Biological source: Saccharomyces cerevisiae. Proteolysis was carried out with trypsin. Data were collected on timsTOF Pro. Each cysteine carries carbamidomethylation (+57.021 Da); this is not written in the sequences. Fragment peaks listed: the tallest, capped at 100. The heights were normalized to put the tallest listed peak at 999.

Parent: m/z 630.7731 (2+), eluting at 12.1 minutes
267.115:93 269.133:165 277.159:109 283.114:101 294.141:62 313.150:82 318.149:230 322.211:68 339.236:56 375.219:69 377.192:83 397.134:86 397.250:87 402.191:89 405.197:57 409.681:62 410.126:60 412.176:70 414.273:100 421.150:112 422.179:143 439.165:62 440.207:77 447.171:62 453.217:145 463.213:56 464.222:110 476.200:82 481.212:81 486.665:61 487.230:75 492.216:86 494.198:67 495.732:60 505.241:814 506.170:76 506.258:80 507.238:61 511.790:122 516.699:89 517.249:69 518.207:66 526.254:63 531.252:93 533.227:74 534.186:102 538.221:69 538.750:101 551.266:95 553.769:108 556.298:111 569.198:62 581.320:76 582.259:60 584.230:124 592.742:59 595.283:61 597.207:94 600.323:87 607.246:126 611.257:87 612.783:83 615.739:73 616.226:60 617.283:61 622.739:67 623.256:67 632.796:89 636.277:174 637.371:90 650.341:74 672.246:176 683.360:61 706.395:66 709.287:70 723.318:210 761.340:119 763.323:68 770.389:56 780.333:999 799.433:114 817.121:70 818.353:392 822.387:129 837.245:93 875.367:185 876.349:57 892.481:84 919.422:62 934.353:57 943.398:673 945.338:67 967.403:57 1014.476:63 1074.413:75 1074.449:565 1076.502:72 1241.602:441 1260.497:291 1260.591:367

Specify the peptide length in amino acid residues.
Residues: 11.

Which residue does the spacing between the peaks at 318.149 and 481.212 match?
Subtraction gives 163.063, which matches the residue mass of tyrosine (Y) (163.063).

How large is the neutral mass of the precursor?
1259.532 Da. Working: subtract the proton mass 1.00728 from the m/z, then multiply by 2.

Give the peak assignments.
y4 505.241, y5 636.277, y6 723.318, y7 780.333, y8 943.398, y9 1074.449, b3 318.149, b4 481.212, y4-18 487.230, y7-17 763.323, b6-18 607.246, a4 453.217, internal-MYGS 439.165

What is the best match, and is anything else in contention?
SVMYGSMPCTK, probability 99%

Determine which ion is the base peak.
The ion at m/z 780.333 is y7, corresponding to the last 7 residues (GSMPCTK), charge 1+.